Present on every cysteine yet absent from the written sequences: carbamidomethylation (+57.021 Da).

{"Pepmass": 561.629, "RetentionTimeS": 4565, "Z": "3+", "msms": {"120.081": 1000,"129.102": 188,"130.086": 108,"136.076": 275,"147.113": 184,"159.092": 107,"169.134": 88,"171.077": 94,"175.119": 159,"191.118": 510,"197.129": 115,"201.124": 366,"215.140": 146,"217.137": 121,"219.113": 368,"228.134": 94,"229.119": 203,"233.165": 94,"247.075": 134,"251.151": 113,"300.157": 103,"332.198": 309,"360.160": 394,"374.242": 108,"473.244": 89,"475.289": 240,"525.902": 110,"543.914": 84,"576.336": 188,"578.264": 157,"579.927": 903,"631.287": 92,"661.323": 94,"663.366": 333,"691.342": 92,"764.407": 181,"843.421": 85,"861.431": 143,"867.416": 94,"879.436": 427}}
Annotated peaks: 120.08 F immonium | 129.10 y1-H2O | 130.09 y1-NH3 | 147.11 y1 | 191.12 a2 | 201.12 internal DL-CO | 219.11 b2 | 228.13 internal GGI | 229.12 internal DL | 247.08 internal MD | 332.20 b3 | 360.16 internal LMD | 374.24 y4 | 473.24 internal LMDL | 475.29 y5 | 576.34 y6 | 578.26 b5 | 663.37 y7 | 691.34 b6 | 764.41 y8 | 861.43 y9-H2O | 879.44 y9
First choice: AFLMDLIDTSTTGGIK (99%)
Modified residues: none
Chemical formula: C74H123N17O25S
Monoisotopic mass: 1681.8597 Da
Bond coverage: 11 of 15
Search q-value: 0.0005
Observed mass: 1681.865 Da

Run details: Protease: trypsin. Spectra were acquired by HCD fragmentation.